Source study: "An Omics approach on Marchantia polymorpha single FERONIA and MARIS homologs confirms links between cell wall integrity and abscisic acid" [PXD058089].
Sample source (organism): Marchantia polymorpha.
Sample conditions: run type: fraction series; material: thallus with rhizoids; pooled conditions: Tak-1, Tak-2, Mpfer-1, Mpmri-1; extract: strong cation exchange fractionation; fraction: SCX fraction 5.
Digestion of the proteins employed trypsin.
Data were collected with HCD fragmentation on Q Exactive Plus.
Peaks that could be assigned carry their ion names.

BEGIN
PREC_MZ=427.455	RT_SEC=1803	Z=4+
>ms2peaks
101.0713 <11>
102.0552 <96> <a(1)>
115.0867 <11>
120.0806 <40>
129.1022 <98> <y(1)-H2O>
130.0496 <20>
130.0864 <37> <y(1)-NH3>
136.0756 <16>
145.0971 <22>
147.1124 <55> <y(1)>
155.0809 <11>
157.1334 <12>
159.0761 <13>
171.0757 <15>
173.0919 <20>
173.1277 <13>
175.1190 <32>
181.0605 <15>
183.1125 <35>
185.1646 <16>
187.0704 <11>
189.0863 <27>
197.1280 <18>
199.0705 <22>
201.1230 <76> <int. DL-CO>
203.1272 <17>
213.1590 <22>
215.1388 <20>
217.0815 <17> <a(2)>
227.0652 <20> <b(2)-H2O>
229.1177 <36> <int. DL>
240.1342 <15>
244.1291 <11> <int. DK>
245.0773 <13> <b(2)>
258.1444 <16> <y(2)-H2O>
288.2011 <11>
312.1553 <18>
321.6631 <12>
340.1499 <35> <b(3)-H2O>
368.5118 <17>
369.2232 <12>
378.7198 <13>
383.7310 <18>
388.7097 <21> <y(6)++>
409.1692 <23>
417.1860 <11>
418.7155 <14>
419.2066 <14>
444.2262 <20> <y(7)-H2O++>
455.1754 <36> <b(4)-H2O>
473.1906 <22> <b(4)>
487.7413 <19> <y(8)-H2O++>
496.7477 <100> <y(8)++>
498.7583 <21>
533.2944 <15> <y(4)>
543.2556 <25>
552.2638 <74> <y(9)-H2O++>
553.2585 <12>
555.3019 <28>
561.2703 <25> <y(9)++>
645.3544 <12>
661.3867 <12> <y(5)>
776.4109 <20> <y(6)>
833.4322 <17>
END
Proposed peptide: EDLDLESEDKEKEK - confident
Mods: none
Elemental formula: C70H115N17O32
Neutral mass: 1705.791 Da
Residues whose order the peaks leave open: E1-D2, L3-D4, S7-E8, E11-E13